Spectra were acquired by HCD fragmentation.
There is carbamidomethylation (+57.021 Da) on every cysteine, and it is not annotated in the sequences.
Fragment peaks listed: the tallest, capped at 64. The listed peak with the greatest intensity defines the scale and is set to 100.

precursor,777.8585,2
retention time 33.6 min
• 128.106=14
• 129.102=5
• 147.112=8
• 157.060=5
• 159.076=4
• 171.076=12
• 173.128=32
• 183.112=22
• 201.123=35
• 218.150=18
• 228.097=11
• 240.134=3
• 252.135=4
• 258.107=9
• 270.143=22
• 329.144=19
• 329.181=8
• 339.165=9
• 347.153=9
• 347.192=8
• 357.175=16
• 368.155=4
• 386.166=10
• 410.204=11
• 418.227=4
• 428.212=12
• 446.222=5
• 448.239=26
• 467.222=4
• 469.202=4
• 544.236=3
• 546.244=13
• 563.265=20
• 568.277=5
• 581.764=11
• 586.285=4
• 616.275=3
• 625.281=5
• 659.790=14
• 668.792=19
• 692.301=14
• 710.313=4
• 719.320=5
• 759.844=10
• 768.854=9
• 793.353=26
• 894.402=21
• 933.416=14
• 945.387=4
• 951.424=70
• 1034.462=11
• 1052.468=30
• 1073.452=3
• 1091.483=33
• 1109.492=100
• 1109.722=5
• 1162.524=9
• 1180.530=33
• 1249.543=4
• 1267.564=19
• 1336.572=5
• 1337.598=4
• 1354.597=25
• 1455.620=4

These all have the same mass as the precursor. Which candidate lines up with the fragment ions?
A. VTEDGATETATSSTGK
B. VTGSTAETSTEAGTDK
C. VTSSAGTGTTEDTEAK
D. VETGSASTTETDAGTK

It is C, VTSSAGTGTTEDTEAK. Matched b and y ions per candidate: 4 for A, 6 for B, 16 for C and 2 for D.

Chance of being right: 99%
Interpreted peaks:
- 129.102: y1-H2O
- 147.112: y1
- 159.076: SA internal
- 173.128: a2
- 183.112: b2-H2O
- 201.123: b2
- 218.150: y2
- 270.143: b3-H2O
- 329.181: y3-H2O
- 347.153: TSSA internal
- 347.192: y3
- 357.175: b4-H2O
- 418.227: a5
- 428.212: b5-H2O
- 446.222: b5
- 448.239: y4
- 546.244: y5-NH3
- 563.265: y5
- 581.764: y12-H2O++
- 586.285: b7-H2O
- 625.281: y13-H2O++
- 668.792: y14-H2O++
- 692.301: y6
- 719.320: y15-H2O++
- 768.854: parent-H2O++
- 793.353: y7
- 894.402: y8
- 933.416: y9-H2O
- 951.424: y9
- 1034.462: y10-H2O
- 1052.468: y10
- 1091.483: y11-H2O
- 1109.492: y11
- 1162.524: y12-H2O
- 1180.530: y12
- 1249.543: y13-H2O
- 1267.564: y13
- 1336.572: y14-H2O
- 1354.597: y14